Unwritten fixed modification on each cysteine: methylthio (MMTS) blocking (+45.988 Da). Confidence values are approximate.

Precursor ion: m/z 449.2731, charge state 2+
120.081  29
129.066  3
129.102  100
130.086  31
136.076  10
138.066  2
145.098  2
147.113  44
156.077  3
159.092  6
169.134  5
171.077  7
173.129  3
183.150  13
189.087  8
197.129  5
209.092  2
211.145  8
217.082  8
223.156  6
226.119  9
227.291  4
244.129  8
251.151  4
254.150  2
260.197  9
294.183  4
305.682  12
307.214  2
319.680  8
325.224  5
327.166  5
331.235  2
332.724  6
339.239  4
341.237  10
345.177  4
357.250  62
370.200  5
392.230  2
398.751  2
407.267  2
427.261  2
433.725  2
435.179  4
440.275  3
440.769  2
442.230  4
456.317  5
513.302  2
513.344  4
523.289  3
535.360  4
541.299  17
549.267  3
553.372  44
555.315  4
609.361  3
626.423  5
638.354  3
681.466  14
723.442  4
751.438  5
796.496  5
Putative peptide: TDKPVPIK
Reliability: 99%
Modifications: none | Precursor error: -1.6 ppm | Matched intensity: 75% | Bond coverage: 7 of 7 | Neutral mass: 896.532 Da | Cleavage: one end was not made by the enzyme | Stretches of unproven order: none
Fragment assignments:
129.102 y1-H2O+
130.086 y1-NH3+
147.113 y1+
169.134 internal PV-CO
183.150 internal PI-CO
189.087 a2+
197.129 internal PV
211.145 internal PI
217.082 b2+
244.129 internal DK
260.197 y2+
294.183 internal PVP
319.680 b6++
325.224 internal KPV
327.166 b3-H2O+
332.724 y6-NH3++
339.239 y3-H2O+
341.237 y6++
345.177 b3+
357.250 y3+
398.751 y7++
407.267 internal PVPI
442.230 b4+
456.317 y4+
513.302 a5+
523.289 b5-H2O+
541.299 b5+
553.372 y5+
638.354 b6+
681.466 y6+
723.442 a7+
751.438 b7+
796.496 y7+

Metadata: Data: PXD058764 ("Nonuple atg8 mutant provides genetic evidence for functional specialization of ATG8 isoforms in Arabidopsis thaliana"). Sampled organism(s): Arabidopsis thaliana. The sample: strain: Col-0; material: seedlings, 7-day-old; extract: streptavidin pull-down of biotinylated proteins, on-bead trypsin digest. enzyme=trypsin. These are HCD spectra acquired on Orbitrap Exploris 480.